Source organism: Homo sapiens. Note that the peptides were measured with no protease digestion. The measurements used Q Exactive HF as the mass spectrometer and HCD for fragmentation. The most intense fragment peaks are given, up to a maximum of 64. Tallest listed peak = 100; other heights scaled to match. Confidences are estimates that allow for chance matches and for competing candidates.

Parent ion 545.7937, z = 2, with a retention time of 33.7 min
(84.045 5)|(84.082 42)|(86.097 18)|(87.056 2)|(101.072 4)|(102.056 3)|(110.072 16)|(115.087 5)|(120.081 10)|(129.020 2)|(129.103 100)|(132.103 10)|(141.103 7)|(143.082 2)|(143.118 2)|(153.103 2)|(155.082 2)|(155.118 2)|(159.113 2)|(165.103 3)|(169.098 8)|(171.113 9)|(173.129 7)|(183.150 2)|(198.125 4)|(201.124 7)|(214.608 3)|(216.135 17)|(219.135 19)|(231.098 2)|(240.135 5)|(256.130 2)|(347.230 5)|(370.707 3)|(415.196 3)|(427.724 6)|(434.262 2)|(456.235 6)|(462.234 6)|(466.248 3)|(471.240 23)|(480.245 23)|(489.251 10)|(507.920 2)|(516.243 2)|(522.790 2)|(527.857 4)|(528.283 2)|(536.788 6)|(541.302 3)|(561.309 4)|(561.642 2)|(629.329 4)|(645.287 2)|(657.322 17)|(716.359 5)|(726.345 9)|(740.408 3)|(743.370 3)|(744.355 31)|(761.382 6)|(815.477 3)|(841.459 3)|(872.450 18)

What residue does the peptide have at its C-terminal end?
L/I (leucine or isoleucine).

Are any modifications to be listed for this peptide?
No, nothing to report.

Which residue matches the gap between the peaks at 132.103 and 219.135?
For a gap of 87.032, the match is serine (S), with residue mass 87.032.

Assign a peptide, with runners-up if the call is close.
REEELSKSL
Match confidence: 99%

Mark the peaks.
* 84.045 = imm. E-18
* 84.082 = imm. K-17
* 86.097 = imm. L/I
* 102.056 = imm. E
* 132.103 = y1
* 201.124 = y2-18
* 219.135 = y2
* 347.230 = y3
* 415.196 = b3
* 427.724 = b7-18^2
* 434.262 = y4
* 471.240 = b8-18^2
* 480.245 = b8^2
* 536.788 = parent-18^2
* 629.329 = a5
* 657.322 = b5
* 716.359 = a6
* 726.345 = b6-18
* 744.355 = b6
* 872.450 = b7